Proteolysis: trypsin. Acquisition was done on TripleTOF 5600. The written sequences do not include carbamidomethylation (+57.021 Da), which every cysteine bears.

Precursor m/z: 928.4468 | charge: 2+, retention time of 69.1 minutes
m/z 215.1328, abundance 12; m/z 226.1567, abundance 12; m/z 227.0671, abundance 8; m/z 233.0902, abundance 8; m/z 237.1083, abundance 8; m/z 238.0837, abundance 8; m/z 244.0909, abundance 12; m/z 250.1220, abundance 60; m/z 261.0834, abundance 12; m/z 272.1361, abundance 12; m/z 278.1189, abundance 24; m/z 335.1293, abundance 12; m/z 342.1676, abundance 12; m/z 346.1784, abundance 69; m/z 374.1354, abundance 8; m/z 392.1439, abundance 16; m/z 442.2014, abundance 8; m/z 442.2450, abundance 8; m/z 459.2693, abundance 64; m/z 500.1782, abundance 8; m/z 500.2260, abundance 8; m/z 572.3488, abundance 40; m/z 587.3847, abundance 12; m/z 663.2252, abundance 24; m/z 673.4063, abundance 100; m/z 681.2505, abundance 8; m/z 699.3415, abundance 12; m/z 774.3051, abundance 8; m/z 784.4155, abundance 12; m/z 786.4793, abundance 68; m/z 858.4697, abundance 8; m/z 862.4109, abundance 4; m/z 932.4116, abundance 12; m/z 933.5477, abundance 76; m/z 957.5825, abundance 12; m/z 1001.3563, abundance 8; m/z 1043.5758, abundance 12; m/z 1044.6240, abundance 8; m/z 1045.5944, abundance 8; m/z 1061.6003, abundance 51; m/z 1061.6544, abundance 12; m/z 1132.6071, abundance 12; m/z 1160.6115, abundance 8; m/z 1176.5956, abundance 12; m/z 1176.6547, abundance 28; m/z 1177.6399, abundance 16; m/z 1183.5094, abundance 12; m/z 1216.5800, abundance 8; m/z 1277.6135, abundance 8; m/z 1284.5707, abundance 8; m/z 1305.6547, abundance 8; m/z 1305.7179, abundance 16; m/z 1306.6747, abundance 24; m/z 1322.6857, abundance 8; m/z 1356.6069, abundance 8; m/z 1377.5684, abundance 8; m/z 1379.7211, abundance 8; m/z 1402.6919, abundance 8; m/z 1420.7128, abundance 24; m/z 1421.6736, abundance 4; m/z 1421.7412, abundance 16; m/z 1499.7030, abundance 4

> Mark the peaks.
346.1784 y3 +GNR, 459.2693 y4 +L, 572.3488 y5 +I, 673.4063 y6 +T, 786.4793 y7 +I, 933.5477 y8 +F, 1061.6003 y9 +Q, 1176.6547 y10 +D, 1305.6547 y11 +E, 1420.7128 y12 +D, 278.1189 b2 +NY, 335.1293 b3 +G, 1183.5094 b10, 272.1361 y2-NH3, 442.2450 y4-NH3, 1402.6919 y12-H2O, 862.4109 y15-H2O(2+), 261.0834 b2-NH3, 663.2252 b6-NH3, 250.1220 a2, 244.0909 int(DQ)

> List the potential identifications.
1) NYGTDEDQFITILGNR | 0.99

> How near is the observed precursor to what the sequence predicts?
The theoretical m/z is 928.4447, which gives an error of +2.3 ppm.

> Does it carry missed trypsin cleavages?
The peptide contains none.